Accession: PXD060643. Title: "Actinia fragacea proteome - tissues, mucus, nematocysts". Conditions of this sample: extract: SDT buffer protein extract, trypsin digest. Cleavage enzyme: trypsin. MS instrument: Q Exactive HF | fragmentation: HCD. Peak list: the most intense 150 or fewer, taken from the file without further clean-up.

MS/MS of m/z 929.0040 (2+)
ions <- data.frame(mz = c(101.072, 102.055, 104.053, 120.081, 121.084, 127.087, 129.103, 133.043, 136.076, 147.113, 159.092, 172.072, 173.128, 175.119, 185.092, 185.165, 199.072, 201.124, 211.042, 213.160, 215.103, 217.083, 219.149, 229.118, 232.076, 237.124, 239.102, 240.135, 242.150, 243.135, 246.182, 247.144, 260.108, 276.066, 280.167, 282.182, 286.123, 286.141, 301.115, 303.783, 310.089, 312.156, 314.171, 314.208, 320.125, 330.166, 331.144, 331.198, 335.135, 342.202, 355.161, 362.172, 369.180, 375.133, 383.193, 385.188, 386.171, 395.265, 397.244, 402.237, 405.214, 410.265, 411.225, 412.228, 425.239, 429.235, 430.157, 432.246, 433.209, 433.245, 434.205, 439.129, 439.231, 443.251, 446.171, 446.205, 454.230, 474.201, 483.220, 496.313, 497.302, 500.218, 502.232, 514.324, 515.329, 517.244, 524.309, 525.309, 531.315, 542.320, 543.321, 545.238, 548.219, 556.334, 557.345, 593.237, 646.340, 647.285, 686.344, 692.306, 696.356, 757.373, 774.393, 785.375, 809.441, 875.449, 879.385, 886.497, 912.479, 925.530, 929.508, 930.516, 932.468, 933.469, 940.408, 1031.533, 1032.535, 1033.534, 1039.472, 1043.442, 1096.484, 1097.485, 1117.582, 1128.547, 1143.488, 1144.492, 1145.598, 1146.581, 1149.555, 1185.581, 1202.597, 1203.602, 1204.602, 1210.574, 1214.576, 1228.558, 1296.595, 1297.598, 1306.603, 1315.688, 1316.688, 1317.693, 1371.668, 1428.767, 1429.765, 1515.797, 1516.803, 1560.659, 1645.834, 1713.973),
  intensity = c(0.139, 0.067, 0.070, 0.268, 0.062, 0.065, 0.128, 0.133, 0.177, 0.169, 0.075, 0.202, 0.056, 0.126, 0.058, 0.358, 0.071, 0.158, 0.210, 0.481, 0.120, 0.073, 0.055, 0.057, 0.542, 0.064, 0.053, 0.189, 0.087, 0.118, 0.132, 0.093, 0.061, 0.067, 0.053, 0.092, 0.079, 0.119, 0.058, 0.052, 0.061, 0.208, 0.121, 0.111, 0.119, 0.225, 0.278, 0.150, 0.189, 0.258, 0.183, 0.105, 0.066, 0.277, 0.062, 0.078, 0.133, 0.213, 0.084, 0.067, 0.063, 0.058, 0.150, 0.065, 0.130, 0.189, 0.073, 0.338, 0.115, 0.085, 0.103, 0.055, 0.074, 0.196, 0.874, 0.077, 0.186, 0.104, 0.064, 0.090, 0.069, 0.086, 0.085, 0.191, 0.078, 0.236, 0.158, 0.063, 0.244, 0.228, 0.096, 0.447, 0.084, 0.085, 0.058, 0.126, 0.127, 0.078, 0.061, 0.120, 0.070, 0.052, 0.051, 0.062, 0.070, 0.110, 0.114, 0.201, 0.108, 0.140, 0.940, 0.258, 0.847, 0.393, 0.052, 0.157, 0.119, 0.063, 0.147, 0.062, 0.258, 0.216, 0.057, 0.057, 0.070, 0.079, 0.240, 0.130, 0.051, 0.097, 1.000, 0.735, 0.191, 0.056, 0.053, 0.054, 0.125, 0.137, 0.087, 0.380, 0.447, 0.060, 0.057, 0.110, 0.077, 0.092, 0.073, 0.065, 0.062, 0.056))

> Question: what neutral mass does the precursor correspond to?
M = (m/z − 1.00728) × 2 = 1855.993 Da.

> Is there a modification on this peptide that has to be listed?
No reportable modification.

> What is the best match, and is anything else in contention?
VLESLLGNVGTQDVGEVK
Estimated confidence: 0.99

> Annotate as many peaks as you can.
immonium Q	101.072
immonium E	102.055
y1-H2O	129.103
y1	147.113
a2	185.165
b2	213.160
y2	246.182
VGE internal	286.141
LES-H2O internal	312.156
a3	314.208
LES internal	330.166
b3	342.202
b4-H2O	411.225
b4-H2O M+1	412.228
b4	429.235
y4	432.246
LESL internal	443.251
a5	514.324
a5 M+1	515.329
b5-H2O	524.309
b5-H2O M+1	525.309
y5	531.315
b5	542.320
b5 M+1	543.321
y6	646.340
y7-NH3	757.373
y7	774.393
b8-NH3	809.441
y8	875.449
b9	925.530
y9	932.468
y9 M+1	933.469
y10	1031.533
y10 M+1	1032.535
y10 M+2	1033.534
y11-NH3	1128.547
y12-NH3	1185.581
y12	1202.597
y12 M+1	1203.602
y12 M+2	1204.602
y13	1315.688
y13 M+1	1316.688
y13 M+2	1317.693
y14	1428.767
y14 M+1	1429.765
y15	1515.797
y15 M+1	1516.803

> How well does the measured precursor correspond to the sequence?
By calculation the m/z is 929.0018, which means an error of +2.3 ppm.

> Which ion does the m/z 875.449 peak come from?
At m/z 875.449: y8, corresponding to the last 8 residues (TQDVGEVK), charge 1+.

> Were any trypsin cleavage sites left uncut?
There are none.

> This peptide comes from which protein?
acylaminoacyl-peptidase (LOC116301430, A0A6P8IIH6, Actinia tenebrosa), residues 535 to 552.